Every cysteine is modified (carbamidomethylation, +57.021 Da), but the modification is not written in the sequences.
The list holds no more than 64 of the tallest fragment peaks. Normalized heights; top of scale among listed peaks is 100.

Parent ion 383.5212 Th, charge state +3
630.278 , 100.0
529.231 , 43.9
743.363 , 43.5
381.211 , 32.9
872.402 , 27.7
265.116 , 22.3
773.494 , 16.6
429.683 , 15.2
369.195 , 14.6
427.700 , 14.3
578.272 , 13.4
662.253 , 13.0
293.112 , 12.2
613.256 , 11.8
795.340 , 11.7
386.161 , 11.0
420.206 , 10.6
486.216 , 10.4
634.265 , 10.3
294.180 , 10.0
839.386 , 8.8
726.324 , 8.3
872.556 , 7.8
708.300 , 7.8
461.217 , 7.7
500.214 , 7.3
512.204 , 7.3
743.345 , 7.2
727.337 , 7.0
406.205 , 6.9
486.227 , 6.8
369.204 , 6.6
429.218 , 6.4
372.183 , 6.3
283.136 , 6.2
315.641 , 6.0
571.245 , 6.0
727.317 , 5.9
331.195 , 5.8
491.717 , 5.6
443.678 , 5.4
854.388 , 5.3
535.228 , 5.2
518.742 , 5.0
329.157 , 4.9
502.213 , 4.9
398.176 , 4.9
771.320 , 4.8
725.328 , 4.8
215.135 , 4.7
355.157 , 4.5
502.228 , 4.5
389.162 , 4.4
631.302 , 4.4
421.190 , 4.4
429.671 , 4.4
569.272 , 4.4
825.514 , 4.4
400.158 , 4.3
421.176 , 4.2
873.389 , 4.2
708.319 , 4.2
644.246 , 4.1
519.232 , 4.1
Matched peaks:
265.12  y4 2+
293.11  int(YE)
315.64  y5 2+
369.20  y3
372.18  y6 2+
406.21  b3
427.70  y7-H2O 2+
512.20  y4-NH3
529.23  y4
613.26  y5-NH3
630.28  y5
726.32  y6-NH3
743.36  y6
854.39  y7-H2O
872.40  y7
Leading candidate: IYEITCHGR
ID confidence: almost certain
PTMs: only the fixed ones | Calculated mass: 1147.5444 Da | Mass error: -2.3 ppm | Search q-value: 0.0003 | Neutral mass: 1147.542 Da

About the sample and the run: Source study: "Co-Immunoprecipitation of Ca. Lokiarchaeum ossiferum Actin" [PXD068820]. The sample under study is from Candidatus Lokiarchaeum ossiferum. Sample details: material: formaldehyde-crosslinked cell lysate; treatment: anti-Lokiactin antibody pull-down; extract: immunoprecipitation, on-bead digest. Protease used: trypsin. Measurements were performed with timsTOF HT as the instrument.